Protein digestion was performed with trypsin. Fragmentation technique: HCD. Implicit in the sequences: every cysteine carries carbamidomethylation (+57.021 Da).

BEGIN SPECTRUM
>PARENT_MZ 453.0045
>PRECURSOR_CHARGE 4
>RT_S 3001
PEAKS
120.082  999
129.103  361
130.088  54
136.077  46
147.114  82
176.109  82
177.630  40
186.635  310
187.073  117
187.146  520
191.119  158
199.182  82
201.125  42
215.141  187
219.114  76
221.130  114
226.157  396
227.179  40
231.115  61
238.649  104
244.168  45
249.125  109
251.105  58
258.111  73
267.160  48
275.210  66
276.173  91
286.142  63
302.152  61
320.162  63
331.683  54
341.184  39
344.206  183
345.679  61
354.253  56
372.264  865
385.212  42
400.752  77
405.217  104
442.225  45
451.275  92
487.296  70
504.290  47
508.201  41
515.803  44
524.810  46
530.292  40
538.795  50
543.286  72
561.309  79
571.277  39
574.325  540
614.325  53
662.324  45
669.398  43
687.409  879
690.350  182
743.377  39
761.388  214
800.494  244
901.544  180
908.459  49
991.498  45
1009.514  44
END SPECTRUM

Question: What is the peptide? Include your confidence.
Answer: FKEVGEAFTILSDPKK (confidence 99%)

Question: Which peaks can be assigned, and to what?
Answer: 120.08 is imm F; 129.10 is y1-H2O; 130.09 is y1-NH3; 147.11 is y1; 186.64 is y3(2+); 187.07 is int(GE); 187.15 is int(TI-CO); 191.12 is int(AF-CO); 199.18 is int(IL-CO); 201.13 is int(LS); 215.14 is int(TI); 219.11 is int(AF); 221.13 is int(FT-CO); 226.16 is int(PK); 227.18 is int(IL); 231.12 is int(FT-H2O); 249.13 is int(FT); 258.11 is int(GEA); 275.21 is y2; 276.17 is b2; 286.14 is int(EVG); 302.15 is int(AFT-H2O); 320.16 is int(AFT); 341.18 is int(DPK); 344.21 is y6(2+); 345.68 is b6(2+); 354.25 is y3-H2O; 372.26 is y3; 400.75 is y7(2+); 405.22 is b3; 451.28 is y8(2+); 487.30 is y4; 504.29 is b4; 515.80 is y9-H2O(2+); 524.81 is y9(2+); 561.31 is b5; 574.33 is y5; 669.40 is y6-H2O; 687.41 is y6; 690.35 is b6; 743.38 is b7-H2O; 761.39 is b7; 800.49 is y7; 901.54 is y8; 908.46 is b8; 991.50 is b9-H2O; 1009.51 is b9

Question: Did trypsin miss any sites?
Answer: The enzyme failed to cut after K2 and K15, giving a count of 2.

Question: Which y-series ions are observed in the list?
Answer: y1, y2, y3, y4, y5, y6, y7, y8 and y9.

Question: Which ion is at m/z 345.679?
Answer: That's b6(2+) at m/z 345.679, in other words the first 6 residues (FKEVGE), charge 2+.

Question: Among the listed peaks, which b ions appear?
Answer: b2, b3, b4, b5, b6, b7, b8 and b9.